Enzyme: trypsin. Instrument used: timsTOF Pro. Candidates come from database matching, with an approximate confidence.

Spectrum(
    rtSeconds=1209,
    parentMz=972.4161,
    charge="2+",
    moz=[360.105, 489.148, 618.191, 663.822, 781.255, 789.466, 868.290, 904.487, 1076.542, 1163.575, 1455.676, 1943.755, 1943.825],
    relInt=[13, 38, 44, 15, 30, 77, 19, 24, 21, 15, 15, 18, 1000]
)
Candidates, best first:
1) [+42.0106]-SDDEEYSGDDPEFIKR (0.90)
Modifications: acetylation on the N-terminus; Molecular formula: C82H118N20O35; Intensity explained: 99%; Bond coverage: 7 of 15; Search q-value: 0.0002; Neutral mass: 1942.818 Da
Assigned peaks: 1943.825 (precursor) | 789.466 (y6) | 618.191 (b5) | 489.148 (b4) | 781.255 (b6) | 904.487 (y7) | 1076.542 (y9) | 868.290 (b7) | 1163.575 (y10) | 1455.676 (y12) | 663.822 (y11++) | 360.105 (b3)